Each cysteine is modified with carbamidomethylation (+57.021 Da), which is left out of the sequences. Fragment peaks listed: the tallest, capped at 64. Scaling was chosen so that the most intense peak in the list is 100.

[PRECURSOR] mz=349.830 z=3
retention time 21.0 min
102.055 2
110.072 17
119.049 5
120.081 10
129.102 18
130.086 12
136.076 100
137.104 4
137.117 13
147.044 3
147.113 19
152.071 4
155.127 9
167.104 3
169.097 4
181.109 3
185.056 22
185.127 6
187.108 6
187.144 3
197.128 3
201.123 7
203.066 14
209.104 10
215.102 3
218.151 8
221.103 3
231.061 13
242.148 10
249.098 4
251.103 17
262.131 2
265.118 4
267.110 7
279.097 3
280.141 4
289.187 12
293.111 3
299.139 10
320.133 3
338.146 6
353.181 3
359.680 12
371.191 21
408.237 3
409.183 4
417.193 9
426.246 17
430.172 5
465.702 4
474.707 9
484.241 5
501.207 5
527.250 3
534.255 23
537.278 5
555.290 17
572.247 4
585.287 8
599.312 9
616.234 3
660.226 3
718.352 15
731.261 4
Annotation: 102.055 is Imm-E, 110.072 is Imm-H, 129.102 is y1-H2O, 130.086 is y1-NH3, 136.076 is Imm-Y, 147.113 is y1, 181.109 is int HA-CO, 187.108 is a2, 201.123 is y2-NH3, 203.066 is int DD-CO, 209.104 is int HA, 215.102 is b2, 218.151 is y2, 231.061 is int DD, 249.098 is int EH-H2O, 251.103 is int DY-CO, 265.118 is int YE-CO, 267.110 is int EH, 279.097 is int DY, 280.141 is int HAA, 289.187 is y3, 293.111 is int YE, 320.133 is int EHA-H2O, 338.146 is int EHA, 359.680 is y6^2, 408.237 is y4-H2O, 409.183 is int EHAA, 417.193 is y7^2, 426.246 is y4, 430.172 is int YEH, 465.702 is y8-H2O^2, 474.707 is y8^2, 501.207 is int YEHA, 537.278 is y5-H2O, 555.290 is y5, 718.352 is y6
Call: VDDYEHAAK (near certain)
Modified residues: none
Molecular formula: C45H66N12O17
Intensity explained: 67%
Bonds covered: 8 of 8
Protein match: mRNA cap guanine-N(7) methyltransferase (RNMT, O43148)
Position in protein: 434-442
Stretches of unproven order: none

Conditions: Sampled organism(s): Homo sapiens. Sample details: material: formalin-fixed paraffin-embedded tumor tissue; clinical group: diffuse large B-cell lymphoma; mixed: patient tumor and super-SILAC cell line standard; extract: tryptic peptides, strong anion exchange fractionation. The proteins had been digested by trypsin. Acquired with HCD fragmentation.